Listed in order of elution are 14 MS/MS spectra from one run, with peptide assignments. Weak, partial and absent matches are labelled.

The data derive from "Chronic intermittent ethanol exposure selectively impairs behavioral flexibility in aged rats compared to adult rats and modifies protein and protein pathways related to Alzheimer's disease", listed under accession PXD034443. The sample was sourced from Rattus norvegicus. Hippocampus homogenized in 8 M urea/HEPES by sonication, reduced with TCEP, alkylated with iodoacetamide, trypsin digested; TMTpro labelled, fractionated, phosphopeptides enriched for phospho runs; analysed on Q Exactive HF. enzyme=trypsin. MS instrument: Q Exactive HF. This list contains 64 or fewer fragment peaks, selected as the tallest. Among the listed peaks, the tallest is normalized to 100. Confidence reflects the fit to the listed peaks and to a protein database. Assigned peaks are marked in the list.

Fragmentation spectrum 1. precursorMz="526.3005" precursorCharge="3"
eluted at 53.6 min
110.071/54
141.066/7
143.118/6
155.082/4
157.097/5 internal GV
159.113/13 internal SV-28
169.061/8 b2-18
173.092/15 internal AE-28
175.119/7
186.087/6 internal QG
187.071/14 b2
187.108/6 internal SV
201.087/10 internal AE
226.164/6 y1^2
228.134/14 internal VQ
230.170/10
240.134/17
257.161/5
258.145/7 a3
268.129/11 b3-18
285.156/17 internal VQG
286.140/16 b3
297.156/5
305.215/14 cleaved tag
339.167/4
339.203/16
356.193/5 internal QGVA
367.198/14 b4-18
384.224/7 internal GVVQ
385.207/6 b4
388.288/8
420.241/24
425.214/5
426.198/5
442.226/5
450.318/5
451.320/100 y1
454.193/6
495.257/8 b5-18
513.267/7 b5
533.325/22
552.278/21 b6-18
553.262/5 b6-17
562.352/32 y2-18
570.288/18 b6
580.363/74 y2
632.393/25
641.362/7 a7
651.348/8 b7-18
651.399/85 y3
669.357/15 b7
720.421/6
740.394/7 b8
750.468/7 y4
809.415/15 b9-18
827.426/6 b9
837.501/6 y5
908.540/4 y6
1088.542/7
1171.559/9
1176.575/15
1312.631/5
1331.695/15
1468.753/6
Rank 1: EGVVQGVASVAEK[TMTpro]
Match confidence: confident
Calculated mass: 1575.8793 Da
Precursor mass error: +0.2 ppm
Matched intensity: 67%
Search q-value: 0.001
Protein: Beta-synuclein (Sncb, Q63754)
Residues: 46-58

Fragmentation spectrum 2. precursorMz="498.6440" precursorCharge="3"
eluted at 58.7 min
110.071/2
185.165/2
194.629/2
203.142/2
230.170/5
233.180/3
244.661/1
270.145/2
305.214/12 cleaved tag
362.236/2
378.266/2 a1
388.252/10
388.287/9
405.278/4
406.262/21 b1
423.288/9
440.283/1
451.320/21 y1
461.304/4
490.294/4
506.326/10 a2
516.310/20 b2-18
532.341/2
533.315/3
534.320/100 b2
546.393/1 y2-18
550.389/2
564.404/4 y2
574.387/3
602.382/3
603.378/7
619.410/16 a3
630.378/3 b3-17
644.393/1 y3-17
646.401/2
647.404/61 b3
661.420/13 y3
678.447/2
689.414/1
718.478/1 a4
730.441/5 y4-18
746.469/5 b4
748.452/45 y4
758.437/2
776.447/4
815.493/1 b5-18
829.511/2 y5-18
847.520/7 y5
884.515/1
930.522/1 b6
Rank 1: [TMTpro]-TQLVSN[Ammonia-loss]LK[TMTpro]
Match confidence: likely

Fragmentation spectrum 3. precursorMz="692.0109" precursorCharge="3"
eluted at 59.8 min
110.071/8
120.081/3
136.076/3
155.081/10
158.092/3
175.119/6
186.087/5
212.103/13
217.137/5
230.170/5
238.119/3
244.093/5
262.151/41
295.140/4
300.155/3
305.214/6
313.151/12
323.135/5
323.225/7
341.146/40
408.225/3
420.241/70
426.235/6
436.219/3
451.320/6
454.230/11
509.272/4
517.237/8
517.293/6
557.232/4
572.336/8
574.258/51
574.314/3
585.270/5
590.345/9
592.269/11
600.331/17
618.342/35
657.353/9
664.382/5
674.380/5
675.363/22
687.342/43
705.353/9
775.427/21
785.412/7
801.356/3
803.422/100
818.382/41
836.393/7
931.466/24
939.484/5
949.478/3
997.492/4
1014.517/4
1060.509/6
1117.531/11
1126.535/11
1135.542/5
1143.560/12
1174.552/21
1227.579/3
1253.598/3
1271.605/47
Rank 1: not identified

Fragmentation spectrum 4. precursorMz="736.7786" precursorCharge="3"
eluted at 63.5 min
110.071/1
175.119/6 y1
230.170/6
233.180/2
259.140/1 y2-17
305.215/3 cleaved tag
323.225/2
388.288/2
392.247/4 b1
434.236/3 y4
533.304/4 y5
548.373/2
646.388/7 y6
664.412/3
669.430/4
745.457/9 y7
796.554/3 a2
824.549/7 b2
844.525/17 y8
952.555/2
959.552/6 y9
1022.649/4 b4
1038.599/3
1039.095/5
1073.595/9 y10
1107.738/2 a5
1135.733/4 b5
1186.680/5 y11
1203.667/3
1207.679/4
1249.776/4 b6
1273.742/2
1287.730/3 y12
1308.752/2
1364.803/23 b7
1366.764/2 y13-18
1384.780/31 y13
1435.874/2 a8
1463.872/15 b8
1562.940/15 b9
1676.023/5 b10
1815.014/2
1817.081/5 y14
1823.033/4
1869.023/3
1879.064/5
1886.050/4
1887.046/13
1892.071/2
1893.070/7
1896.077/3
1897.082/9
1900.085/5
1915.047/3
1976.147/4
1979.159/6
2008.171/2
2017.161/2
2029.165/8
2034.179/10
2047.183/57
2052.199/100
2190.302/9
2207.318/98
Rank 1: [TMTpro]-SK[TMTpro]PTLNDVVIVSATR
Match confidence: confident
Calculated mass: 2207.3135 Da
Precursor mass error: +0.2 ppm
Matched intensity: 33%
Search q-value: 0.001
Protein: Acetyl-CoA acetyltransferase, mitochondrial (Acat1, P17764)
Residues: 32-46
Peptide ends: one end was not made by the enzyme

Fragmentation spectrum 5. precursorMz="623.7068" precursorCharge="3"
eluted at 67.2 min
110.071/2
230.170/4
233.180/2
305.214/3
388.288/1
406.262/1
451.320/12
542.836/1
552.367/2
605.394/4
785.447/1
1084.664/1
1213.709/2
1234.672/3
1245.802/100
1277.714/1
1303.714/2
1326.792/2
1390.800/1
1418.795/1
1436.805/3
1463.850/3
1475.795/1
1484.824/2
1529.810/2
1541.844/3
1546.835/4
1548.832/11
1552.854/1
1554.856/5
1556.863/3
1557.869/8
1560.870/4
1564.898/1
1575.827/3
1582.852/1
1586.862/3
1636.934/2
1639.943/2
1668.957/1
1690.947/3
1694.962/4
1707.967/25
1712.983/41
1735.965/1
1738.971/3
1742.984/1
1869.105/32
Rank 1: no reliable match

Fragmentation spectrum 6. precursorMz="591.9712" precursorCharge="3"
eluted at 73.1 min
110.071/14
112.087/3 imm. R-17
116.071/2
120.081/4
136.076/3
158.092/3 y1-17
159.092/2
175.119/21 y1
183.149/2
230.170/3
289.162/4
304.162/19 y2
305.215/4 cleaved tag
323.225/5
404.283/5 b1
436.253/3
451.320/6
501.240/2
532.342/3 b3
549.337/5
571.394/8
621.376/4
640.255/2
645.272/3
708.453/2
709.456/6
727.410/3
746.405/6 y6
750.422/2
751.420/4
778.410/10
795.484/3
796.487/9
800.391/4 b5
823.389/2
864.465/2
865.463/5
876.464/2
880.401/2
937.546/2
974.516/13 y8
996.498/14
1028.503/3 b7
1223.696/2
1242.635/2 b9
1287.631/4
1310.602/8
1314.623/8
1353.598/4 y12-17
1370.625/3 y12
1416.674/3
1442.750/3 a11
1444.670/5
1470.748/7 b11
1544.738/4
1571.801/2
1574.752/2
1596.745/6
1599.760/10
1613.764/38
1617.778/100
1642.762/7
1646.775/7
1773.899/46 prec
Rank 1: [TMTpro]-VAGMDVELTVEER plus a sodium ion in place of a proton (+21.982 Da), site not determined
Match confidence: probable
Protein: 14-3-3 protein epsilon (Ywhae, P62260)
Residues: 30-42

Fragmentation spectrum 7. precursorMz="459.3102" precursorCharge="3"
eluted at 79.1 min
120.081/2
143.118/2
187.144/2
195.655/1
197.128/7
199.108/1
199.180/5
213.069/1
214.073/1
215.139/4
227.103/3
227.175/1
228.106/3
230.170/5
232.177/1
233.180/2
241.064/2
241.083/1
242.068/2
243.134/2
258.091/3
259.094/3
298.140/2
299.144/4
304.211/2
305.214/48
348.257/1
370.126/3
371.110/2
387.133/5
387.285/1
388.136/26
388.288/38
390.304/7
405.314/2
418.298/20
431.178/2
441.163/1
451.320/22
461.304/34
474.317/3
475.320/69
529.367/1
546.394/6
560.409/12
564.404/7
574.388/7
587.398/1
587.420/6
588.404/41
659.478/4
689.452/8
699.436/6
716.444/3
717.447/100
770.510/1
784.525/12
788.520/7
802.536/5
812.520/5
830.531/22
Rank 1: unknown

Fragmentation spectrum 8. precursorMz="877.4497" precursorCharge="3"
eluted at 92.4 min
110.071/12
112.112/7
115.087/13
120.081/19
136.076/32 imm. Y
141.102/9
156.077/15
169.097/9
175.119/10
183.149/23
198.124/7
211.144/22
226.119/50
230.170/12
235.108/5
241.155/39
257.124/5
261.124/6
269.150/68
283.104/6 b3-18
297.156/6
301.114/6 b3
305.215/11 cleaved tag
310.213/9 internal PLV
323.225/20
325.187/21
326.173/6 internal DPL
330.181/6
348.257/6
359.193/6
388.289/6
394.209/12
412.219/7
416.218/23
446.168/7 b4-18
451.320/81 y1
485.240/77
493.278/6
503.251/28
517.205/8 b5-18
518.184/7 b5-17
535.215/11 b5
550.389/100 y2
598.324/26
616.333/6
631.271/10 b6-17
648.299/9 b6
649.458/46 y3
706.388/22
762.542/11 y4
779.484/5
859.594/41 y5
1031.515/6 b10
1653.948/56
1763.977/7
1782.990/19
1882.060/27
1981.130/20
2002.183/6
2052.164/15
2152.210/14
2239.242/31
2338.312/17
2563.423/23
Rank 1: EGNYAIVANVESMDYDPLVVK[TMTpro]
Match confidence: probable
Calculated mass: 2629.3270 Da
Precursor mass error: +0.1 ppm
Matched intensity: 32%
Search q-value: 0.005
Protein: Exocyst complex component 4 (Exoc4, Q62824)
Residues: 797-817

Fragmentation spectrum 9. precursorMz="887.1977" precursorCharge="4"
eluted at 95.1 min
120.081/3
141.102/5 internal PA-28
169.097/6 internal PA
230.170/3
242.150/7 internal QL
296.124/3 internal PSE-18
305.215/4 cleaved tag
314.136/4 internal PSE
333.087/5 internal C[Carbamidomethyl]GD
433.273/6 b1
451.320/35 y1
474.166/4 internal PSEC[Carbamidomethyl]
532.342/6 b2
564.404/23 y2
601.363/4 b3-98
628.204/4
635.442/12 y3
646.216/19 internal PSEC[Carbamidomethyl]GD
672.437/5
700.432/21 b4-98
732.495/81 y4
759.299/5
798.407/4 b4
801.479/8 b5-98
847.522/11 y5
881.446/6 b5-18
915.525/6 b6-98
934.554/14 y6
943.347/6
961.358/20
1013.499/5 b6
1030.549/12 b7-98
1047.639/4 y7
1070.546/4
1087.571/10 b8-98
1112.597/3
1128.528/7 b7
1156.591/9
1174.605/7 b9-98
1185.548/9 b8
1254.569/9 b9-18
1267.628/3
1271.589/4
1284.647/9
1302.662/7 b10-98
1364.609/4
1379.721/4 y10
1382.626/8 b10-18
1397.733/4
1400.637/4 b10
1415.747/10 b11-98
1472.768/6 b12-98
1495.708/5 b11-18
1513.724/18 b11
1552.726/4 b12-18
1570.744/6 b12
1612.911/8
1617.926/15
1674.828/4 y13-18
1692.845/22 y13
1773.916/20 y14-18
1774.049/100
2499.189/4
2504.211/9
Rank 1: [TMTpro]-QVS[Phospho]VTNDGSQLGALVPSEC[Carbamidomethyl]GDLSDPALK[TMTpro]
Match confidence: confident
Calculated mass: 3544.7617 Da
Precursor mass error: -0.0 ppm
Matched intensity: 68%
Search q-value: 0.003
Protein: IQ motif and SEC7 domain-containing protein 1 (Iqsec1, A0A0G2JUG7)
Residues: 196-223

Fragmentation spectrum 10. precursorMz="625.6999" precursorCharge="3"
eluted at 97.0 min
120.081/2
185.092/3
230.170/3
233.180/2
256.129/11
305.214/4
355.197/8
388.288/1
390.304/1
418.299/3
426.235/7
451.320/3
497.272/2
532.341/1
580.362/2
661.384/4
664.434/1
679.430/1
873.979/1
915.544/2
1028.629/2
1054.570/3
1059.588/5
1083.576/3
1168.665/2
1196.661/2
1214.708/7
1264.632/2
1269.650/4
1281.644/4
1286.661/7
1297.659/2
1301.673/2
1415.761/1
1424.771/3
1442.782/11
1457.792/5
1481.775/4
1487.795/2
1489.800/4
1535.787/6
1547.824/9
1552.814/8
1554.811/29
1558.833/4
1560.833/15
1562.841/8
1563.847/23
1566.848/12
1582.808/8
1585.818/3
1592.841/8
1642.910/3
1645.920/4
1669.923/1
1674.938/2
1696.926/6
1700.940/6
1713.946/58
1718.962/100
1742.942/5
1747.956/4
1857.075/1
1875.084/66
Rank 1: no peptide assigned

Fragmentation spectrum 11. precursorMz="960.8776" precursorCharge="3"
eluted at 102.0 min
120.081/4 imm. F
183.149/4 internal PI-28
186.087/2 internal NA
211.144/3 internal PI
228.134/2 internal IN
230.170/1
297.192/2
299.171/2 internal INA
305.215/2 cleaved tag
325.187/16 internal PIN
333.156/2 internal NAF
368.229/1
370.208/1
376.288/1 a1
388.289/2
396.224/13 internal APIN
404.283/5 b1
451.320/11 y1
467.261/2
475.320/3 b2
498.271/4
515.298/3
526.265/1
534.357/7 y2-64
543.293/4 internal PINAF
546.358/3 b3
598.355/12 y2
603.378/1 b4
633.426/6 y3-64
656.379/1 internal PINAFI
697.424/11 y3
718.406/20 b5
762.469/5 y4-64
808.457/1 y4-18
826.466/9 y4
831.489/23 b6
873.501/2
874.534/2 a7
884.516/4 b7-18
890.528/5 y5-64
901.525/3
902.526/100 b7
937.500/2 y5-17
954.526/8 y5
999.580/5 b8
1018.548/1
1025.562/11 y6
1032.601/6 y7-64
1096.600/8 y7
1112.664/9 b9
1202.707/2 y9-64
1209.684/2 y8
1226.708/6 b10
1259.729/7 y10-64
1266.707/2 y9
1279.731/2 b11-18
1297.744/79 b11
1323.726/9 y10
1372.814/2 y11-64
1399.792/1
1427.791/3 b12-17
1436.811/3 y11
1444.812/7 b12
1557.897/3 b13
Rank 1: [TMTpro]-VAAGDLAPINAFIGGLAAQEVM[Oxidation]K[TMTpro]
Match confidence: confident
Calculated mass: 2879.6076 Da
Precursor mass error: +1.2 ppm
Matched intensity: 95%
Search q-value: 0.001
Protein: Ubiquitin-like modifier-activating enzyme 1 (Uba1, Q5U300)
Residues: 389-411
Peptide ends: one end was not made by the enzyme

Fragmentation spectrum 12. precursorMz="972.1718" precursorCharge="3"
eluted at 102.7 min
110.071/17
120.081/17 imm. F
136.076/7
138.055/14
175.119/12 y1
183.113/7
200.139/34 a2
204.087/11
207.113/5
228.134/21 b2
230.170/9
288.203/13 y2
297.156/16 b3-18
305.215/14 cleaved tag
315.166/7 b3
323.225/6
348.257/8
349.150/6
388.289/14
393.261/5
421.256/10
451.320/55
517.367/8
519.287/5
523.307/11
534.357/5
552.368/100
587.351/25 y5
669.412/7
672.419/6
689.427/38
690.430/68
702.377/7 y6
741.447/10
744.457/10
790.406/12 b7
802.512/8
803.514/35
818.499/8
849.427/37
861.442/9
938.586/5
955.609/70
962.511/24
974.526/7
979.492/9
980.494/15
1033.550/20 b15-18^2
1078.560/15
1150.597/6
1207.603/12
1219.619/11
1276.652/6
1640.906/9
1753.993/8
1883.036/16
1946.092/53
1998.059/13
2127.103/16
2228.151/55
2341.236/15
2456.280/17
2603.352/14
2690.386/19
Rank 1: NLSFNITEDELK[TMTpro]EVFEDAVEIR
Match confidence: probable
Calculated mass: 2913.4932 Da
Precursor mass error: +0.1 ppm
Matched intensity: 17%
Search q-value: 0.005

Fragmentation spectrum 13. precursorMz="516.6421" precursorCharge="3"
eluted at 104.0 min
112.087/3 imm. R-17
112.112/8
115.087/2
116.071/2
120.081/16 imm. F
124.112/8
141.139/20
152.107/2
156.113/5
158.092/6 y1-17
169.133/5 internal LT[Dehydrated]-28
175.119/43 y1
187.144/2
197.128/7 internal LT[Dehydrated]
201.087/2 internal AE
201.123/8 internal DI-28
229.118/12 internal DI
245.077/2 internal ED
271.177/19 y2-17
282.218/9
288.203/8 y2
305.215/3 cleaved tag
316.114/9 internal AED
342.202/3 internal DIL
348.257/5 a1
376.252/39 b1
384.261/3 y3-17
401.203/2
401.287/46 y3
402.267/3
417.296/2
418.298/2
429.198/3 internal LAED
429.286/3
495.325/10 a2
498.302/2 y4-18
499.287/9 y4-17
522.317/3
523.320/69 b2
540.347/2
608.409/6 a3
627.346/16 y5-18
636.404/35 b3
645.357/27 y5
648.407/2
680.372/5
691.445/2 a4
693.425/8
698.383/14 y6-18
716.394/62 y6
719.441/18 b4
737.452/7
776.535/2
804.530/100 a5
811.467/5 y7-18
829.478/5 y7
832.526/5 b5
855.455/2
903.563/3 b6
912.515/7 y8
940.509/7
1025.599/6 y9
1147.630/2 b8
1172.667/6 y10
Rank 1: [TMTpro]-AFLT[Dehydrated]LAEDILR
Match confidence: likely

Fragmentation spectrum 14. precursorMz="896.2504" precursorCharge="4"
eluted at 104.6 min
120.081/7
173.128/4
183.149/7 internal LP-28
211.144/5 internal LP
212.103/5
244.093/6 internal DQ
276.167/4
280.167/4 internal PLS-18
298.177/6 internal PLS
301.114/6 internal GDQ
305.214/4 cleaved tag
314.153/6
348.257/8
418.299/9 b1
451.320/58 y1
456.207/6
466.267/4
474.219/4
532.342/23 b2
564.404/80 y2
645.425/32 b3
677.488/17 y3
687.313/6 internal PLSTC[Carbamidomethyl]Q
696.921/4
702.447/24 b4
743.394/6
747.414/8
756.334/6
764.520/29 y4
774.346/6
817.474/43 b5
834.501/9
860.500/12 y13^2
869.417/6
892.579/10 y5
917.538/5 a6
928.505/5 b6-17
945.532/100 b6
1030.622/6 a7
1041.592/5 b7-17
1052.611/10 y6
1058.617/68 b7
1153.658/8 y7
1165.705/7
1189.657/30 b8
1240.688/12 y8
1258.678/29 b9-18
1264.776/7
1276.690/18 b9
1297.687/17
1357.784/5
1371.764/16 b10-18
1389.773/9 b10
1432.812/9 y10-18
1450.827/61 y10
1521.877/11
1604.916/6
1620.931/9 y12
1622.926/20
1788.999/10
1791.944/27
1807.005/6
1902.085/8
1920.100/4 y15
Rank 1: [TMTpro]-LNIGDQIMSIN[Deamidated]GTSLVGLPLSTC[Carbamidomethyl]QSIIK[TMTpro]
Match confidence: probable
Calculated mass: 3580.9705 Da
Precursor mass error: +0.5 ppm
Matched intensity: 78%
Protein: Amyloid-beta A4 precursor protein-binding family A member 1 (Apba1, O35430)
Residues: 702-729